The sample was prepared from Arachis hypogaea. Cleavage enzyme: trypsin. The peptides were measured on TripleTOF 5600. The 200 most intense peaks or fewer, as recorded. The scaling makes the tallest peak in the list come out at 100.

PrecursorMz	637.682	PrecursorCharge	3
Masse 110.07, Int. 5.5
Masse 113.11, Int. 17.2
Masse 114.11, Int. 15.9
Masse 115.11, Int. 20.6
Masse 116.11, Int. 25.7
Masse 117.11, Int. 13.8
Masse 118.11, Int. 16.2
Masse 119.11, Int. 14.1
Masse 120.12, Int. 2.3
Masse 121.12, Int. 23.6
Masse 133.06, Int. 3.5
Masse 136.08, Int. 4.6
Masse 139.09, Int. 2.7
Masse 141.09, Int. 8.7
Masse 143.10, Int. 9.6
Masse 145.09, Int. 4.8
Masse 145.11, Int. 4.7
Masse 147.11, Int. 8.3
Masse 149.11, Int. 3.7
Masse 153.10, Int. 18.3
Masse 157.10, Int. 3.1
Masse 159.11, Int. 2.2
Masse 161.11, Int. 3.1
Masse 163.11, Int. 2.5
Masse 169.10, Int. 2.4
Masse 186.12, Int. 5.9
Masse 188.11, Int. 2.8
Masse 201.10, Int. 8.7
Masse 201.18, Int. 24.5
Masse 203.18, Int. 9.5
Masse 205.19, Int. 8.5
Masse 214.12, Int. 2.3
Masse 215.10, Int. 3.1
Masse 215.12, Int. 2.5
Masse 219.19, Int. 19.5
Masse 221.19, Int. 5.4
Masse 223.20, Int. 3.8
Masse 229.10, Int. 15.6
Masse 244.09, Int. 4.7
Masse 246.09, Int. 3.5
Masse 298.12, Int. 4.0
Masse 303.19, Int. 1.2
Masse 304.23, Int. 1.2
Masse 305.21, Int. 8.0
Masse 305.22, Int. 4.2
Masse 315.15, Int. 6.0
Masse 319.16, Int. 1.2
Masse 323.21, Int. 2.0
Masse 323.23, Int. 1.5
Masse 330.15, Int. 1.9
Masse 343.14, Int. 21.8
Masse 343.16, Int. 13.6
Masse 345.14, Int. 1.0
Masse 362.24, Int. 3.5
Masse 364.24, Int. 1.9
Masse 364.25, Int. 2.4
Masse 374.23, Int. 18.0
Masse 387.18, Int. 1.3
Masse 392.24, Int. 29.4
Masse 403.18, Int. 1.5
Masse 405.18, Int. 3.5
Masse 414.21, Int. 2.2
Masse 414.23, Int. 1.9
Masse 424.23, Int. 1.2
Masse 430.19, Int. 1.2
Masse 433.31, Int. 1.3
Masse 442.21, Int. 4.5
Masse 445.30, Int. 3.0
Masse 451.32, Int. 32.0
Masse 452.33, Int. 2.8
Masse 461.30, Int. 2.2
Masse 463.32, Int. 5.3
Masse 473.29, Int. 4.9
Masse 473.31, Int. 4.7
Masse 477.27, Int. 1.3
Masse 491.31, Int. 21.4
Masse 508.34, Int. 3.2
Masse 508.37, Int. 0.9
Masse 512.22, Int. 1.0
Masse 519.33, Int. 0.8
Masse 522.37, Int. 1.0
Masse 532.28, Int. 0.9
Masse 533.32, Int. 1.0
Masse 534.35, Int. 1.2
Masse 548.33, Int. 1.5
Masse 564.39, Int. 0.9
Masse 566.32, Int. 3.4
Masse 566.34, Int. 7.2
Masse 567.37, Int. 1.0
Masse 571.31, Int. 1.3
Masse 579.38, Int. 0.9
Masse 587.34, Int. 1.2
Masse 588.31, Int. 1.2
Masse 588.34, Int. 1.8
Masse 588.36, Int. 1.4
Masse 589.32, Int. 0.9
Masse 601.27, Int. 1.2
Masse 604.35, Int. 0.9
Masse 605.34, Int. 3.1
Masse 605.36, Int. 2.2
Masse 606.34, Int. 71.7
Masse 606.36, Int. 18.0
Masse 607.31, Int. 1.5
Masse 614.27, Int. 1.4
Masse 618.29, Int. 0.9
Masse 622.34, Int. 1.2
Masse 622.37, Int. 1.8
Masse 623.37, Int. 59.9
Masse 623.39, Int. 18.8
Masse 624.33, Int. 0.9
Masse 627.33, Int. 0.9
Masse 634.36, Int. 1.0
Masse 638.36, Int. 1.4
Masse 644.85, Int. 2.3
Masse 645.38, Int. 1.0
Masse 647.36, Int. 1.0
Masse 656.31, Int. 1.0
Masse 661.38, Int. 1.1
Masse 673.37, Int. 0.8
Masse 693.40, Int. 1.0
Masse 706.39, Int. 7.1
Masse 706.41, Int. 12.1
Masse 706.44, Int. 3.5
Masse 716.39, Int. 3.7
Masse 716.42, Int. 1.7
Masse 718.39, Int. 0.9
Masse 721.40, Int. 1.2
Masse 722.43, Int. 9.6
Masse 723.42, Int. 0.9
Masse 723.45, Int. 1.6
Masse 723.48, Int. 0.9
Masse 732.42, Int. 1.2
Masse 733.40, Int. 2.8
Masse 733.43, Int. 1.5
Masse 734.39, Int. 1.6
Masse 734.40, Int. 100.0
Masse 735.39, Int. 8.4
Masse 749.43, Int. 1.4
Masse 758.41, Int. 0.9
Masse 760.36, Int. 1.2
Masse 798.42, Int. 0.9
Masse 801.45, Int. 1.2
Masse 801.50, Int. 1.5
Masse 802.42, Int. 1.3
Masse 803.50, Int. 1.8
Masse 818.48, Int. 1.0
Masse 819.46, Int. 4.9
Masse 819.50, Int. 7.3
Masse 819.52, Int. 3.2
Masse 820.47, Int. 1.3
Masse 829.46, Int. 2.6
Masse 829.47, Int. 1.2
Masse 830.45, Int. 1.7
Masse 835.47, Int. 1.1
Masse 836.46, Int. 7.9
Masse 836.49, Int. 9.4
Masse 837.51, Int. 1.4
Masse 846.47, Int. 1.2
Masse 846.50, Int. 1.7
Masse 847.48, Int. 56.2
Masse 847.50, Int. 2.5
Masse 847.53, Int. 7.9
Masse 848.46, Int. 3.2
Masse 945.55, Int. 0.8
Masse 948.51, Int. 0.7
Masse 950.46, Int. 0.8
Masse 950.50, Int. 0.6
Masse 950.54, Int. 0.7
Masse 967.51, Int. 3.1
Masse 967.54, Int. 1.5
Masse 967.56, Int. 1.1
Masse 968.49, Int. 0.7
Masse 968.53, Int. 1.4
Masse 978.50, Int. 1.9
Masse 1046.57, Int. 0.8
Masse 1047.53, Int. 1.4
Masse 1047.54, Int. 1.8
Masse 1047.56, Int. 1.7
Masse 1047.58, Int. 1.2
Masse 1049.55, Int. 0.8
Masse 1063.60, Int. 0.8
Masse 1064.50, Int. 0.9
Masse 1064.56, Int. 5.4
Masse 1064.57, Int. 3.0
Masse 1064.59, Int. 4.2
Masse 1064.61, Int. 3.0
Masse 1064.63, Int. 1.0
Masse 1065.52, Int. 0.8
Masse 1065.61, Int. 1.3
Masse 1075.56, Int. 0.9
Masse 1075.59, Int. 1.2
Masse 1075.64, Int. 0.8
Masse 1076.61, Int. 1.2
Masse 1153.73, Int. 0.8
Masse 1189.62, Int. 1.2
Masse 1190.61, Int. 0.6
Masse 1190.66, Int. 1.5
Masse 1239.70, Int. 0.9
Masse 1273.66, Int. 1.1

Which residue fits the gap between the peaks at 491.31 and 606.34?
Gap: 115.03 | Match: aspartate (D) | Residue mass: 115.03

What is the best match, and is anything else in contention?
(itraq8)-SVDQLPMNVGDK(itraq8) - 99%

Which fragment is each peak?
734.40: b4 | 606.34: b3 | 623.37: y3 | 847.48: b5 | 451.32: y1 | 392.24: b1 | 116.11: reporter ion | 121.12: reporter ion | 343.14: int PMN | 491.31: b2 | 115.11: reporter ion | 113.11: reporter ion | 118.11: reporter ion | 114.11: reporter ion | 229.10: int PM | 119.11: reporter ion | 117.11: reporter ion | 722.43: y4 | 201.10: int PM-CO | 566.34: y2 | 186.12: int NV-CO | 463.32: a2 | 244.09: int DQ | 473.31: b2-H2O | 442.21: int PMNV | 716.39: b4-H2O | 246.09: int MN | 157.10: int VG | 967.51: y6 | 215.10: int VD | 1064.57: y7 | 829.46: b5-H2O | 364.25: a1 | 120.12: reporter ion | 214.12: int NV | 644.85: y9-NH3++ | 605.36: y3-H2O | 1047.54: y7-NH3 | 830.45: b5-NH3 | 548.33: y2-H2O | 1047.58: a7 | 1189.62: b8 | 1075.59: b7 | 589.32: y8++ | 1046.57: y7-H2O | 950.50: y6-NH3

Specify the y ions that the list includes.
y1, y2, y3, y4, y6, y7 and y8.

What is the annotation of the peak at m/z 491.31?
That peak, m/z 491.31, is b2: the first 2 residues (SV), charge 1+.

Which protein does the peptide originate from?
beta-glucosidase (Ahy_B07g088346, A0A444YE88), residues 600 to 611; the same sequence is also encoded elsewhere (other genes: 1).

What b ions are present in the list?
b1, b2, b3, b4, b5, b7 and b8.